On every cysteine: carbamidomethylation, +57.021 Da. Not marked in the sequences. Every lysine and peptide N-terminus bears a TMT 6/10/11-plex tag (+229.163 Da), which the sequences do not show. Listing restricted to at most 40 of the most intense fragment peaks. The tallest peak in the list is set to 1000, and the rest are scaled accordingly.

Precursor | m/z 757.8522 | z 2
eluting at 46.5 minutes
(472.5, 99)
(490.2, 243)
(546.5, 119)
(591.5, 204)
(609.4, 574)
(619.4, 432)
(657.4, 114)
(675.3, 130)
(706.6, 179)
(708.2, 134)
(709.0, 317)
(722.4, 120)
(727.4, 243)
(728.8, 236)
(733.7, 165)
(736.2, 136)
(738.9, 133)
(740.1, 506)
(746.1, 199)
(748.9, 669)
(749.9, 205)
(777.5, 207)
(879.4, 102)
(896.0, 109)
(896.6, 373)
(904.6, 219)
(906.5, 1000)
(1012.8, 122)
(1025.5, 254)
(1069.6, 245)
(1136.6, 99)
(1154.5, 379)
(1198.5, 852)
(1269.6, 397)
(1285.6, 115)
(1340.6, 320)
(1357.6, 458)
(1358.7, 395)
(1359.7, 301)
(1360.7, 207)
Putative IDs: {"MEESAEYEAAR": 0.99}
Modified residues: only the fixed ones; Elemental formula: C60[13C]4H100N15[15N]O24S; Calculated mass: 1513.6922 Da; Share of listed intensity explained: 56%; Backbone bonds with an ion: 9 of 10; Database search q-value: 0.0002; Protein match: Transcriptional adapter 2-beta (TADA2B, Q86TJ2); Neutral mass: 1513.690 Da; Residues the ladder does not order: S4-A5
Peaks accounted for:
- b(6), 906.5
- b(8), 1198.5
- prec-H2O²⁺, 748.9
- y(5), 609.4
- b(3), 619.4
- b(9), 1269.6
- y(10), 1154.5
- y(8), 896.6
- b(10), 1340.6
- y(9), 1025.5
- b(7), 1069.6
- b(2), 490.2
- b(5), 777.5
- a(3) or y(5)-H2O, 591.5
- y(8)-NH3, 879.4
- y(10)-H2O, 1136.6

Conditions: Material from Homo sapiens was analysed. Cleavage enzyme: trypsin. The instrument in this experiment was Orbitrap Fusion Lumos; ions were fragmented by CID. Fragment tolerance: 0.5 m/z.